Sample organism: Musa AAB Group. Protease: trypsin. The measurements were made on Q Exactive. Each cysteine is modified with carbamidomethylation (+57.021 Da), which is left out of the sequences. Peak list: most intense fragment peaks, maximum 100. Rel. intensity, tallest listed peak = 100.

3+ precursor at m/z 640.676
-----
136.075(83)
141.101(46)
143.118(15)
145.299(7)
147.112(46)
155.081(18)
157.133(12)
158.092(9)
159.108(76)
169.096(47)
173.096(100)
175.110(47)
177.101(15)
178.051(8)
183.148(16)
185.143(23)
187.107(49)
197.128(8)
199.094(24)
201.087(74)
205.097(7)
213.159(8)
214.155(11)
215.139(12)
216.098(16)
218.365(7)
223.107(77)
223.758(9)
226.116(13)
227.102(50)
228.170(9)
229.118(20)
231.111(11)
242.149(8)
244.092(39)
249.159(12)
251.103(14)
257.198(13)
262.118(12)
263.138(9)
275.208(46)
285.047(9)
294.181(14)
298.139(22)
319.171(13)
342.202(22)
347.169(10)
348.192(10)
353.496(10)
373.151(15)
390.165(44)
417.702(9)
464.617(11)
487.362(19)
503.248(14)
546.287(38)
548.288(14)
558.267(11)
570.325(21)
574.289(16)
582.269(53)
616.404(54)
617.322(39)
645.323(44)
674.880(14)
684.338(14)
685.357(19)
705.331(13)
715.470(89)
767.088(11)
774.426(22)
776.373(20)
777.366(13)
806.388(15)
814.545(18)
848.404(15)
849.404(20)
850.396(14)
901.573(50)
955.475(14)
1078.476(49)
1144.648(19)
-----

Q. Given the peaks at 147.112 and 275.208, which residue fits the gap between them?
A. A difference of 128.096 is observed; it matches lysine (K), residue mass 128.095.

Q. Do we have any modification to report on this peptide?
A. No, none.

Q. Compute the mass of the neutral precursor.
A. Neutral mass: 1919.006 Da; formula: (m/z − 1.00728) × 3.

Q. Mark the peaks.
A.
147.112 y1 +K
275.208 y2 +K
487.362 y4 +LV
616.404 y5 +E
715.470 y6 +V
814.545 y7 +V
901.573 y8 +S
1144.648 y10 +NE
169.096 b2 +AP
298.139 b3 +E
574.289 b5 +YL
645.323 b6 +A
776.373 b7 +M
257.198 y2-H2O
141.101 a2
342.202 internal VEL
348.192 internal YLA
390.165 internal PEY
503.248 internal PEYL
705.331 internal PEYLAM
136.075 immonium Y

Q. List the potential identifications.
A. APEYLAMNESVVELVKK [99%]

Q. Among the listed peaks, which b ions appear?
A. b2, b3, b5, b6 and b7.

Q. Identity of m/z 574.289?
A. m/z 574.289, ion b5, the first 5 residues (APEYL), charge 1+.

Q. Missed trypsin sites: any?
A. 1, after K16.